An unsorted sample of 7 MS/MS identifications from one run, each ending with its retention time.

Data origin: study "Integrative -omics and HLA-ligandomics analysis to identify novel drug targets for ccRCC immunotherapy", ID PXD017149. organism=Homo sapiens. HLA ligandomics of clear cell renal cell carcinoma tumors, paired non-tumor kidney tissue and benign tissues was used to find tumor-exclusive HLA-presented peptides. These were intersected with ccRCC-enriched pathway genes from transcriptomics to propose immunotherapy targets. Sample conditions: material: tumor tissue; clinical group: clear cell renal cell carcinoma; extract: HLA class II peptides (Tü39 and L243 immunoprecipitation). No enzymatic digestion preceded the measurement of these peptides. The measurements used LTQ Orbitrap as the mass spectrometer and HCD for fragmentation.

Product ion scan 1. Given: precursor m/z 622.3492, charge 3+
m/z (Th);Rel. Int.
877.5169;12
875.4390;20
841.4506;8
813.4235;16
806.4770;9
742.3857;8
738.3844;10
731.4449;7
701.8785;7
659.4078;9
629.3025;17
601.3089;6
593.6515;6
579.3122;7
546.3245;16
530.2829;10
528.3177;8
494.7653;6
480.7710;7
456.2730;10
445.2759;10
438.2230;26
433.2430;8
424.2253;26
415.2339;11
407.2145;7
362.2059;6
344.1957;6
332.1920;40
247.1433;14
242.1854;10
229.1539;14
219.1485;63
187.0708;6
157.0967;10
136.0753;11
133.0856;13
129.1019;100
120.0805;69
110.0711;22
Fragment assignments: 332.1920 (y4), 445.2759 (y5 +I), 546.3245 (y6 +T), 659.4078 (y7 +L), 806.4770 (y8 +F), 877.5169 (y9 +A), 247.1433 (b2 +FV), 738.3844 (b6), 875.4390 (b7 +H), 438.2230 (b7++), 494.7653 (b8++ +I), 530.2829 (b9++ +A), 528.3177 (y6-H2O), 701.8785 (b12-H2O++), 219.1485 (a2), 242.1854 (int. IK), 344.1957 (int. FLT-H2O), 362.2059 (int. FLT), 433.2430 (int. AFLT), 110.0711 (imm(H)), 120.0805 (imm(F))
Candidates, best first:
1. FVKEFSHIAFLTIKGAG, confident, 99%
Retention time: 63.5 min

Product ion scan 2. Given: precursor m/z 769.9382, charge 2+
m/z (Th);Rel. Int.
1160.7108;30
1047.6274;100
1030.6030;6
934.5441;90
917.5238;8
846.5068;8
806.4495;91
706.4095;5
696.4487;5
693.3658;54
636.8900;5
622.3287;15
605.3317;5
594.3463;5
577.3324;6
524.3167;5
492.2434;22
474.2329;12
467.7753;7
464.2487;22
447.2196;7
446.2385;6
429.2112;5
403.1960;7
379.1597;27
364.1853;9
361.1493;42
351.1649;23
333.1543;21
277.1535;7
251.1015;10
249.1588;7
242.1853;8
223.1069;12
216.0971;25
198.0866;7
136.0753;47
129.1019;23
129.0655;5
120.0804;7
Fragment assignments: 622.3287 (y5), 693.3658 (y6 +A), 806.4495 (y7 +L), 934.5441 (y8 +K), 467.7753 (y8++), 1047.6274 (y9 +L), 524.3167 (y9++), 1160.7108 (y10 +I), 129.0655 (b2 +GA), 216.0971 (b3 +S), 379.1597 (b4 +Y), 492.2434 (b5 +I), 605.3317 (b6 +L), 846.5068 (b8 +KL), 594.3463 (b11++ +ANR), 917.5238 (y8-NH3), 1030.6030 (y9-NH3), 198.0866 (b3-H2O), 361.1493 (b4-H2O), 474.2329 (b5-H2O), 351.1649 (a4), 464.2487 (a5), 577.3324 (a6), 223.1069 (int. SY-CO), 242.1853 (int. LK), 249.1588 (int. YI-CO), 251.1015 (int. SY), 277.1535 (int. YI), 364.1853 (int. SYI), 136.0753 (imm(Y))
Candidates, best first:
1. GASYILKLANRLYG, confident, 99%
Retention time: 63.6 min

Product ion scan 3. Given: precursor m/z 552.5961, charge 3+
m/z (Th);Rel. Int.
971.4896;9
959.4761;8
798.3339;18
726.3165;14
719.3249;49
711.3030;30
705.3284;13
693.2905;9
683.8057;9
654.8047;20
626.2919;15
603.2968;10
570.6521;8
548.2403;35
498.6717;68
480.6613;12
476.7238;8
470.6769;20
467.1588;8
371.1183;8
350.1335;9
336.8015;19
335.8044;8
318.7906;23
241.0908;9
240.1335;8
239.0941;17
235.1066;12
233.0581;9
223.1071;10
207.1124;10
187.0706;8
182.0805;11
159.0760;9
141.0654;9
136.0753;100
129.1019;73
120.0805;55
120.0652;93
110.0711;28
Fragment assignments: 120.0652 (y1 +T), 187.0706 (b2 +AD), 350.1335 (b3 +Y), 971.4896 (b8), 603.2968 (b10++ +YA), 654.8047 (b11++ +C), 719.3249 (b12++ +E), 726.3165 (b6-H2O), 159.0760 (a2), 467.1588 (int. YACE), 110.0711 (imm(H)), 136.0753 (imm(Y))
Candidates, best first:
1. ADYEKHKVYACEVT, confident, 99%
Retention time: 29.3 min

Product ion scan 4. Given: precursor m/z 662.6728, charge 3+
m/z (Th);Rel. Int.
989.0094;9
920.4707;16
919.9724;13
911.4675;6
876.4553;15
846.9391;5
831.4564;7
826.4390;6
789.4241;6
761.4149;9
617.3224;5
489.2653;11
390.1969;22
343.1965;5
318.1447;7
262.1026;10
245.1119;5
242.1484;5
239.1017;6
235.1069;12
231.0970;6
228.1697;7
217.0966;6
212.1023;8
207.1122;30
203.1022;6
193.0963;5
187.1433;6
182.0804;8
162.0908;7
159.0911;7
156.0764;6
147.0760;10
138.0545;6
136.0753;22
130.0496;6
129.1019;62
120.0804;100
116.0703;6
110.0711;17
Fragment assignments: 147.0760 (y1 +Q), 262.1026 (y2 +D), 390.1969 (y3 +K), 489.2653 (y4 +V), 617.3224 (y5 +Q), 831.4564 (y7 +TL), 761.4149 (y12++), 876.4553 (y14++ +TE), 919.9724 (y15++ +S), 235.1069 (b2 +FS), 920.4707 (b15++), 130.0496 (y1-NH3), 217.0966 (b2-H2O), 318.1447 (b3-H2O), 911.4675 (b15-H2O++), 207.1122 (a2), 203.1022 (int. TE-CO), 228.1697 (int. VK), 231.0970 (int. TE), 242.1484 (int. LQ), 343.1965 (int. TLQ), 120.0804 (imm(F))
Candidates, best first:
1. FSTEFQRMKTLQVKDQ, confident, 99%
Retention time: 43.0 min

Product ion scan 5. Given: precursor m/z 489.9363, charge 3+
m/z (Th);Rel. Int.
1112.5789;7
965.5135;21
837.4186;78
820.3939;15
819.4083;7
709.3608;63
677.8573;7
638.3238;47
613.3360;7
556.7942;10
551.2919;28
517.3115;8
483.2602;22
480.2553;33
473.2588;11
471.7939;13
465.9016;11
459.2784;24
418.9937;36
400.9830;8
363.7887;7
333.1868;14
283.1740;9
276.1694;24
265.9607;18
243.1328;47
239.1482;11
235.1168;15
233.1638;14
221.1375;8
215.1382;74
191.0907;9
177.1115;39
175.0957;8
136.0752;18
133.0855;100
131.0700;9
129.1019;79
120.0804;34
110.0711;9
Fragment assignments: 333.1868 (y3 +SRA), 480.2553 (y4 +F), 551.2919 (y5 +A), 638.3238 (y6 +S), 709.3608 (y7 +A), 837.4186 (y8 +Q), 965.5135 (y9 +K), 483.2602 (y9++), 1112.5789 (y10 +F), 556.7942 (y10++), 613.3360 (y11++ +I), 677.8573 (y12++ +E), 243.1328 (b2 +LE), 819.4083 (y8-H2O), 820.3939 (y8-NH3), 215.1382 (a2), 276.1694 (int. FK), 517.3115 (int. IFKQ), 120.0804 (imm(F))
Candidates, best first:
1. LEIFKQASAFSRA, confident, 99%
Retention time: 51.9 min

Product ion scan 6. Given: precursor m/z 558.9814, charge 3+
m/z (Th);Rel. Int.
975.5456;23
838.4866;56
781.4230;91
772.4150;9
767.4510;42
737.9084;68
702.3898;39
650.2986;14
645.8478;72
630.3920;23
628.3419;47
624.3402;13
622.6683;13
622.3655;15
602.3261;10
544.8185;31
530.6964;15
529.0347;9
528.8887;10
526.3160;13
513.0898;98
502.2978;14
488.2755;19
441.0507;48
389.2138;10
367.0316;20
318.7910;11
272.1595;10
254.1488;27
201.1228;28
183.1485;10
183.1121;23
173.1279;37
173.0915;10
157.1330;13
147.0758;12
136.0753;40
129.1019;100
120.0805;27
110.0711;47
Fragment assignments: 389.2138 (y3 +RVD), 502.2978 (y4 +L), 630.3920 (y5 +K), 767.4510 (y6 +H), 838.4866 (y7 +A), 975.5456 (y8 +H), 488.2755 (y8++), 544.8185 (y9++ +L), 602.3261 (y10++ +D), 645.8478 (y11++ +S), 702.3898 (y12++ +L), 737.9084 (y13++ +A), 781.4230 (y14++ +S), 201.1228 (b2 +LS), 272.1595 (b3 +A), 772.4150 (y14-H2O++), 183.1121 (b2-H2O), 254.1488 (b3-H2O), 173.1279 (a2), 110.0711 (imm(H))
Candidates, best first:
1. LSALSDLHAHKLRVD, confident, 99%
Retention time: 38.6 min

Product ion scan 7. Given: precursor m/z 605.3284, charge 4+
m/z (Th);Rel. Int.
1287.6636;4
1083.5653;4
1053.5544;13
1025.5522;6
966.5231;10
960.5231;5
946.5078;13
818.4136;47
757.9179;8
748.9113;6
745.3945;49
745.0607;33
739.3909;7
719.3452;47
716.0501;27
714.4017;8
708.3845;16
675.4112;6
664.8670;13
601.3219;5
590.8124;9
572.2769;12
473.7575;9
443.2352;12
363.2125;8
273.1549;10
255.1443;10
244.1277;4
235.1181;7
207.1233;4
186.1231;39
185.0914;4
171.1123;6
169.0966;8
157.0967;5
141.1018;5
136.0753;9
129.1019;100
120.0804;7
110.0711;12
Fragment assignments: 443.2352 (y4), 572.2769 (y5 +E), 719.3452 (y6 +F), 818.4136 (y7 +V), 946.5078 (y8 +K), 473.7575 (y8++), 1083.5653 (y9 +H), 590.8124 (y10++ +P), 960.5231 (y16++), 716.0501 (y18+++ +PE), 745.0607 (y19+++ +S), 186.1231 (b2 +GK), 273.1549 (b3 +S), 169.0966 (b2-NH3), 255.1443 (b3-H2O), 157.0967 (int. SP-CO), 185.0914 (int. SP), 207.1233 (int. PH-CO), 235.1181 (int. PH), 363.2125 (int. PHK), 110.0711 (imm(H)), 120.0804 (imm(F)), 745.3945 (y19+++ isotope)
Candidates, best first:
1. GKSPEDLERLLPHKVFEGNRP, confident, 99%
Retention time: 50.2 min